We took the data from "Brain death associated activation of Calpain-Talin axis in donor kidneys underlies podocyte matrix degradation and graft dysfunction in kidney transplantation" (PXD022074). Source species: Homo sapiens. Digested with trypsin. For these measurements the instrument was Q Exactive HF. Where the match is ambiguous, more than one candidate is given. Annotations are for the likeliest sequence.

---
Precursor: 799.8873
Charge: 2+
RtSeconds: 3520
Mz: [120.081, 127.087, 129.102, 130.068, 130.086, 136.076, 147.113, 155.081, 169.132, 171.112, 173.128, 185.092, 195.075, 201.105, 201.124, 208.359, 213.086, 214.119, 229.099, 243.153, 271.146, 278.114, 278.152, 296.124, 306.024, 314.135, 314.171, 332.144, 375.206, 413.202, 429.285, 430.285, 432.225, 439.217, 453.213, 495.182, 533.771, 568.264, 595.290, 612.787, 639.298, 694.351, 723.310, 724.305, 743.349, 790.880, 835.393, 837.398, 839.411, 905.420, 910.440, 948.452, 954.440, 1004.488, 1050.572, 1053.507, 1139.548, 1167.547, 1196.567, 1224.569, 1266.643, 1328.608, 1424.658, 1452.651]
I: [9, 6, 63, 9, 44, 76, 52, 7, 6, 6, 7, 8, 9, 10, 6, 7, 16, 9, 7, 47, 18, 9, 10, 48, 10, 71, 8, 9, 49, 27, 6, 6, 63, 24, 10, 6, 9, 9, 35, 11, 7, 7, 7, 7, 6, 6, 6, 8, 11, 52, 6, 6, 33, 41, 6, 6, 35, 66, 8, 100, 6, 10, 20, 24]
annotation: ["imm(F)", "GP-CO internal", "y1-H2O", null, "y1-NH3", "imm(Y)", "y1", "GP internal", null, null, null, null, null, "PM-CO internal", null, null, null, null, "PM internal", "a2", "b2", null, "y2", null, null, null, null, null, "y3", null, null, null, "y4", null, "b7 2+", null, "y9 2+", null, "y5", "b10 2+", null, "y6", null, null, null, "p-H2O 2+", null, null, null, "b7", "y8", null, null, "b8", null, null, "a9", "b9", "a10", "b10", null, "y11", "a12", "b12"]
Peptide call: (+26.02)-LMFDRSEVYGPMK (75%)
Measured neutral mass: 1597.760 Da